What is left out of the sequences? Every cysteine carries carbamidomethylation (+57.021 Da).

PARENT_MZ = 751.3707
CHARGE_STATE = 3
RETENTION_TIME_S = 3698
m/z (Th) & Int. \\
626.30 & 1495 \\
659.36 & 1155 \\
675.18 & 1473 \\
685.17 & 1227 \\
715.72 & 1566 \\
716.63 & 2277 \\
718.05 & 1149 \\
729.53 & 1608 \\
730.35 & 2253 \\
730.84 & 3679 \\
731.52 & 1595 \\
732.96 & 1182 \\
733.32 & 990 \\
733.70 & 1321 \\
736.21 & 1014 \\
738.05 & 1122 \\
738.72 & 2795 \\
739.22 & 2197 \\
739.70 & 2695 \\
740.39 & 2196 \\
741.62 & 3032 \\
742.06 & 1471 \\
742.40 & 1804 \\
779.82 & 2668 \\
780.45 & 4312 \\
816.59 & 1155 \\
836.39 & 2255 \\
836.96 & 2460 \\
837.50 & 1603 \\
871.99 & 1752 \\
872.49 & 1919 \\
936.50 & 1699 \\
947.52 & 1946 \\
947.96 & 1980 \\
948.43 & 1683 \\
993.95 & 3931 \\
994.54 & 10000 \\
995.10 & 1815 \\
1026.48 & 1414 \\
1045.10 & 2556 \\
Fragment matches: 659.36 [y11²⁺], 730.84 [y13²⁺ +AA], 779.82 [y14²⁺ +V], 836.39 [y15²⁺ +L], 871.99 [y16²⁺ +A], 936.50 [y17²⁺ +E], 993.95 [y18²⁺ +D], 736.21 [b14²⁺]
Putative peptide: YTDEALVAAAQLSHQYISDR via the M+1 peak (confidence 80%)

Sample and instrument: Organism of origin: Arabidopsis thaliana. Sample details: strain: Col-0; material: seedlings; time: 12 days growth; extract: Strep-Tactin affinity purification of TST-AGO1 complexes. Peptides were generated by digestion with trypsin. For these measurements the instrument was Orbitrap Fusion and fragmentation was done by CID. Expect fragment mass errors of up to 0.5 m/z.